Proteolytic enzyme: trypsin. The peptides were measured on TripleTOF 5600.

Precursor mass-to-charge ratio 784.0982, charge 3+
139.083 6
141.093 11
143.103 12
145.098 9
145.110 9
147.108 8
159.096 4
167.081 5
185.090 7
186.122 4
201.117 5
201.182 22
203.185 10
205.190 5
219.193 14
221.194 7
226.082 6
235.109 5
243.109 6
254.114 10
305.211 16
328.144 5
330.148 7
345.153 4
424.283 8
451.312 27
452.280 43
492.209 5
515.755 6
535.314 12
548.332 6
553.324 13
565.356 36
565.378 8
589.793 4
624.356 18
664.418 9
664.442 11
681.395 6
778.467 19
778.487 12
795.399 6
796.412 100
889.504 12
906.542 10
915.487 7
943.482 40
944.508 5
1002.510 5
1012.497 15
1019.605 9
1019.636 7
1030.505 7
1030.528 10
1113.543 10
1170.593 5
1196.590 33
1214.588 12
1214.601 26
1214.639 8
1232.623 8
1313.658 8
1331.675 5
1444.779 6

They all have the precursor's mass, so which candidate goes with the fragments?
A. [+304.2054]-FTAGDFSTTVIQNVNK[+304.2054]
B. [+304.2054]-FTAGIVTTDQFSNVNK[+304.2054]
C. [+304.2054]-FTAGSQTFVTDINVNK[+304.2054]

[+304.2054]-FTAGDFSTTVIQNVNK[+304.2054], candidate A. b and y ions with a match: 16 for A, 8 for B and 8 for C.

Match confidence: confident
Peaks accounted for: 451.312 -> y(1) | 565.356 -> y(2) | 664.418 -> y(3) | 778.467 -> y(4) | 906.542 -> y(5) | 1019.605 -> y(6) | 452.280 -> b(1) | 553.324 -> b(2) | 624.356 -> b(3) | 681.395 -> b(4) | 796.412 -> b(5) | 943.482 -> b(6) | 1030.505 -> b(7) | 1232.623 -> b(9) | 1331.675 -> b(10) | 1444.779 -> b(11) | 548.332 -> y(2)-NH3 | 889.504 -> y(5)-NH3 | 535.314 -> b(2)-H2O | 1012.497 -> b(7)-H2O | 1113.543 -> b(8)-H2O | 1214.601 -> b(9)-H2O | 1313.658 -> b(10)-H2O | 424.283 -> a(1) | 915.487 -> a(6) | 1002.510 -> a(7) | 243.109 -> int(QN) | 305.211 -> tag ion